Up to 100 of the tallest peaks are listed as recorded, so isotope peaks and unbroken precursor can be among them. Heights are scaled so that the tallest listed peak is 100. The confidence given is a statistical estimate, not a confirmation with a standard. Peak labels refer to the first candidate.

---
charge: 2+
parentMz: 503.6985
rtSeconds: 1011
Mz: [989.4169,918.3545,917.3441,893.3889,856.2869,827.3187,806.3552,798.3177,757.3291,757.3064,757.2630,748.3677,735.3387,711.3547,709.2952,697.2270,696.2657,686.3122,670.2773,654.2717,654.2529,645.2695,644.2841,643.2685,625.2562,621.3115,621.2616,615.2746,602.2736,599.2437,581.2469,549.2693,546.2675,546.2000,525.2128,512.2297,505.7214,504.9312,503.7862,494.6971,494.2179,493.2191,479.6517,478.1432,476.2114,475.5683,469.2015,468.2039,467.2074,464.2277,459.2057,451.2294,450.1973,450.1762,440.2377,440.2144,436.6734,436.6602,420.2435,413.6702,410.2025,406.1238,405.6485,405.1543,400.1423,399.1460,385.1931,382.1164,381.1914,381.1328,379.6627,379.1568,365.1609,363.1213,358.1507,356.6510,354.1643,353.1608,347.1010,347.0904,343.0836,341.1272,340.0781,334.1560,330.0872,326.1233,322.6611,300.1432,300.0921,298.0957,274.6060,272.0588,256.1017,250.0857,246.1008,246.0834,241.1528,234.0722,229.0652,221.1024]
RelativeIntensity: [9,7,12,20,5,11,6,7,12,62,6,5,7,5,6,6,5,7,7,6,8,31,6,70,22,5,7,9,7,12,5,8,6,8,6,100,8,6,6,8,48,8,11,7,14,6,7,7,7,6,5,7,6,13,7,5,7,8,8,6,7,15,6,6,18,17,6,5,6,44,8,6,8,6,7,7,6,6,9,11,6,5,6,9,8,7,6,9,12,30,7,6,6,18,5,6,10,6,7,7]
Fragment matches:
  250.0857 y2 +C[Carbamidomethyl]A
  709.2952 y6
  298.0957 b2 +C[Carbamidomethyl]H
  399.1460 b3 +T
  512.2297 b4 +I
  643.2685 b5 +M
  757.3064 b6 +N
  379.1568 b6++
  917.3441 b7 +C[Carbamidomethyl]
  347.1010 y3-NH3
  478.1432 y4-NH3
  381.1328 b3-H2O
  494.2179 b4-H2O
  625.2562 b5-H2O
  450.1762 b7-H2O++
  615.2746 a5
  494.6971 precursor-H2O++
  406.1238 internal MNC[Carbamidomethyl]
  918.3545 b7 13C
Likeliest peptide: C[Carbamidomethyl]HTIMNC[Carbamidomethyl]A (confidence 98%)
Modifications: carbamidomethylation on C1 and carbamidomethylation on C7 | Elemental formula: C38H63N13O13S3 | Mass error: -0.6 ppm | Share of listed intensity explained: 45% | Backbone bonds with an ion: 6 of 7 | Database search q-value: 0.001 | Taxon: Caulobacter vibrioides | Neutral mass: 1005.382 Da | Cleavage: one end was not made by the enzyme

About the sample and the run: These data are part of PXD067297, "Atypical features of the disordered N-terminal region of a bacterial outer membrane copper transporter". Species of origin: Caulobacter vibrioides NA1000. Sample conditions: strain: NA1000; medium: PYE. The proteins underwent trypsin digestion. The instrument in this experiment was timsTOF Pro.